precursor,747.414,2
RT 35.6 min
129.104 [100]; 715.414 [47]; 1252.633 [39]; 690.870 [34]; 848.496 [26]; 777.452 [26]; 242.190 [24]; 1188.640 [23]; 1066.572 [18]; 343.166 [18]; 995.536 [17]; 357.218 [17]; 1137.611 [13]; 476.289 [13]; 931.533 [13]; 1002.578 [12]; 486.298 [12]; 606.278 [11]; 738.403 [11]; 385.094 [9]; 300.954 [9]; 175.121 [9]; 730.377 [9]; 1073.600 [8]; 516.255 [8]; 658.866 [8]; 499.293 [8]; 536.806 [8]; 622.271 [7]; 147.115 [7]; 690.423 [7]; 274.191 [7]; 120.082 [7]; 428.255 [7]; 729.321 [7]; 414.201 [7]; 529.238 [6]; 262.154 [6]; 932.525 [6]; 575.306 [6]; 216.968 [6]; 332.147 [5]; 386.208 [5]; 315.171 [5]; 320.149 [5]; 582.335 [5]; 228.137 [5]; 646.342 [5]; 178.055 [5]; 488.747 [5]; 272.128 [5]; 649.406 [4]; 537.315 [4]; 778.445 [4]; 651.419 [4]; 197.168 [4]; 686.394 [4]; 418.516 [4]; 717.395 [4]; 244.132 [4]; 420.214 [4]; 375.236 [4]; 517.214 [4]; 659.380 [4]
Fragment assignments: 175.121 y1+ +R; 262.154 y2+ +S; 375.236 y3+ +L; 476.289 y4+ +T; 690.423 y6+ +TI; 777.452 y7+ +S; 848.496 y8+ +A; 995.536 y9+ +M(+15.99); 1066.572 y10+ +A; 1137.611 y11+ +A; 1252.633 y12+ +D; 690.870 y13++ +K; 242.190 b2+ +IK; 357.218 b3+ +D; 428.255 b4+ +A; 499.293 b5+ +A; 931.533 y9-CH4SO+; 1188.640 y12-CH4SO+; 658.866 y13-CH4SO++; 582.335 b6-CH4SO+; 715.414 parent-CH4SO++; 738.403 parent-H2O++; 315.171 int(KDA); 386.208 int(KDAA)
Peptide call: IKDAAM(+15.99)ASTITLSR
Assignment confidence: very high
Alternatives: none found
Chemical formula: C62H112N18O22S | Calculated monoisotopic mass: 1492.7919 Da | Explained intensity: 52% | Cleavages seen: 12 of 13 | Source protein: Aldo/keto reductase (RAK27_00515, A0AAW9JP74) | Observed mass: 1492.813 Da

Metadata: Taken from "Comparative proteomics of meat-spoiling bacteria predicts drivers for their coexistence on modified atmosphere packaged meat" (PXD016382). Cleaved with trypsin. Acquisition: HCD on Q Exactive HF-X.